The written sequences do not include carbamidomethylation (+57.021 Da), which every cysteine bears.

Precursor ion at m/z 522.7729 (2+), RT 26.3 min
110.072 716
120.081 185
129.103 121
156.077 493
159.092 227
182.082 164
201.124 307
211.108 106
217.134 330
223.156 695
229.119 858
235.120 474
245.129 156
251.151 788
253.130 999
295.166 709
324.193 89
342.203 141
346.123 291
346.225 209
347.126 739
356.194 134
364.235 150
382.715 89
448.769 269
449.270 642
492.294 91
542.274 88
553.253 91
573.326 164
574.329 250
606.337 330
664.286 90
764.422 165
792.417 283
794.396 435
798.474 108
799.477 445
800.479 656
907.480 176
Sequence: HLIQNWPH
Posterior probability: 0.99
Other possibilities: n/a
Theoretical neutral mass: 1043.5301 Da
Matched intensity: 49%
Backbone bonds with an ion: 7 of 7
Protein's organism: Homo sapiens
Measured neutral mass: 1043.531 Da
Peptide ends: one end was not made by the enzyme
Order not fixed by the main ion series: none
Marked peaks:
y2	253.13
b2	251.15
imm H	110.07
a2	223.16
y1	156.08
y2-H2O	235.12
y6	794.40
b5	606.34
b6	792.42
imm W	159.09
b3-H2O	346.23
y7	907.48
a6	764.42
b3	364.24
internal IQN	356.19
b4	492.29
y4	553.25
y5-NH3	664.29
internal IQNW	542.27

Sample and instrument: Organism(s): Homo sapiens. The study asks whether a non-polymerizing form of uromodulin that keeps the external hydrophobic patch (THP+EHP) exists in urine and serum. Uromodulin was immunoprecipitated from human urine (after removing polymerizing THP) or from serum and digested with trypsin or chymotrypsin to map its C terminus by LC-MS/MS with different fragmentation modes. The sample: method: Orbitrap Fusion Lumos, chymotrypsin digest, EThcD. The proteins had been digested by chymotrypsin. Acquired with HCD fragmentation.